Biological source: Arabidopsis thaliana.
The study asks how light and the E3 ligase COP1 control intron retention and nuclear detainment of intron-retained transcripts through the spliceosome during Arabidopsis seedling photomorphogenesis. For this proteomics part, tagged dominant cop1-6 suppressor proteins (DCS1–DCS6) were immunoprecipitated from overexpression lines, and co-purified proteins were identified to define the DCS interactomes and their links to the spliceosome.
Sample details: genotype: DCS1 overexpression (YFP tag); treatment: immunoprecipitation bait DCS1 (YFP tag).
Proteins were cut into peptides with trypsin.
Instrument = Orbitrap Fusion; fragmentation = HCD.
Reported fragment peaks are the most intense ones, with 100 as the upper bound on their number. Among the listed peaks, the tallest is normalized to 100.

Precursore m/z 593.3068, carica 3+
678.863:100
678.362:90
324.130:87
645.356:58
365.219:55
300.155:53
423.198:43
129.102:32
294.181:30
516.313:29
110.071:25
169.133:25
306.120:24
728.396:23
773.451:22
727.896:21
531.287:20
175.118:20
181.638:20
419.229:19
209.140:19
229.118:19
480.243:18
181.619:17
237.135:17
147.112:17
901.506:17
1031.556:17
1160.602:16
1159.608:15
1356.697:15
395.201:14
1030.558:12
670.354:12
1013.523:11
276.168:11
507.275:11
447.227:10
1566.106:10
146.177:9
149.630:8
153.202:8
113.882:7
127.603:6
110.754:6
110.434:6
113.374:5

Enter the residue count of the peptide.
Length: 15 residues.

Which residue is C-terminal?
R = arginine.

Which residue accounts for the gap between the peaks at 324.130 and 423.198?
The peaks are 99.068 apart, matching valine (V) with residue mass 99.068.

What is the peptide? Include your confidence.
1) ADHVPVEEQKEVIER, 99%

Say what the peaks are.
ion	m/z
imm H	110.071
y1	175.118
internal-HV-CO	209.140
internal-VE	229.118
internal-HV	237.135
b3-H2O	306.120
b3	324.130
a4	395.201
b4	423.198
y4	516.313
y13+++	531.287
y5	645.356
y11++	678.362
y11++ 13C	678.863
y12++	727.896
y12++ 13C	728.396
y6	773.451
y7	901.506
y8-NH3	1013.523
y8	1030.558